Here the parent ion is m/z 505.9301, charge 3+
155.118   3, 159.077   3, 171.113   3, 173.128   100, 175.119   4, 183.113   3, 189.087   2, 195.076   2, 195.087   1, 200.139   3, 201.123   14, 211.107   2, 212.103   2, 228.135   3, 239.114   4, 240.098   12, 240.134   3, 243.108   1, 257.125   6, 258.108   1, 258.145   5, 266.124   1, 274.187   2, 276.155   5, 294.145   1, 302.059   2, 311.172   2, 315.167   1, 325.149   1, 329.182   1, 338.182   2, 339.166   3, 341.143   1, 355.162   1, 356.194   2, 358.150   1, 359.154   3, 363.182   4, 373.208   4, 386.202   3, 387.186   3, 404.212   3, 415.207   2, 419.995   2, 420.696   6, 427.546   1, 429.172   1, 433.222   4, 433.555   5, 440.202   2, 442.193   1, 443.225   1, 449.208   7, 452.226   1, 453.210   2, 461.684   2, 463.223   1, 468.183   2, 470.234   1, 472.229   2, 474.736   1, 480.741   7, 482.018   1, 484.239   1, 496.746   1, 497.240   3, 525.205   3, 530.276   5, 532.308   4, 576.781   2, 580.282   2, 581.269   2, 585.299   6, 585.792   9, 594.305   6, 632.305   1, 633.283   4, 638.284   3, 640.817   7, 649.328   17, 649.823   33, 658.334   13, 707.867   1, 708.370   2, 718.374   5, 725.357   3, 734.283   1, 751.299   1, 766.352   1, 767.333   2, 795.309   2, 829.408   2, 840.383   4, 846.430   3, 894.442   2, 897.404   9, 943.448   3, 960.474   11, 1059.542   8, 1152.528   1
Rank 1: TVQQVNQE(+57.02)KQEK
Estimated confidence: moderate
Also possible: TVQQVNQEK(+57.02)QEK (very low)
Species: Homo sapiens
Precursor neutral mass: 1514.768 Da
Assigned peaks under the best match: a2 173.13; b2-H2O 183.11; internal-VQ-CO 200.14; b2 201.12; internal-VQ 228.14; internal-QE-H2O 240.10; internal-NQ 243.11; internal-QQ 257.13; internal-QE 258.11; y2-H2O 258.15; y2 276.16; b3-H2O 311.17; internal-E(+57.02)K 315.17; b3 329.18; internal-VQQ 356.19; y3-H2O 386.20; y3-NH3 387.19; y3 404.21; y6-NH3++ 415.21; internal-NQE(+57.02) 429.17; internal-QE(+57.02)K 443.23; internal-QQVN 470.23; y7-NH3++ 472.23; y7++ 480.74; y8++ 530.28; y4 532.31; y9-H2O++ 585.30; y9-NH3++ 585.79; y9++ 594.31; y10-H2O++ 649.33; y10-NH3++ 649.82; y10++ 658.33; y11++ 707.87; y11++ 13C 708.37; y5 718.37; y6-NH3 829.41; y6 846.43; y7-NH3 943.45; y7 960.47; y8 1059.54

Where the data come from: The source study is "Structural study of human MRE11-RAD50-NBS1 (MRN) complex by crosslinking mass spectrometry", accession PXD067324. Sample species: Homo sapiens. Conditions of this sample: material: purified recombinant MRN complex with ATM and DNA; strain: Expi293F (expression host); treatment: BS3 crosslinking with 80 bp dsDNA, ATP and ATM; extract: in-gel trypsin digest. Cleaved with trypsin. The spectra were recorded on Orbitrap Exploris 480. Peaks come from MaxQuant's processed lists, in which most multiply charged fragments are given as 1+.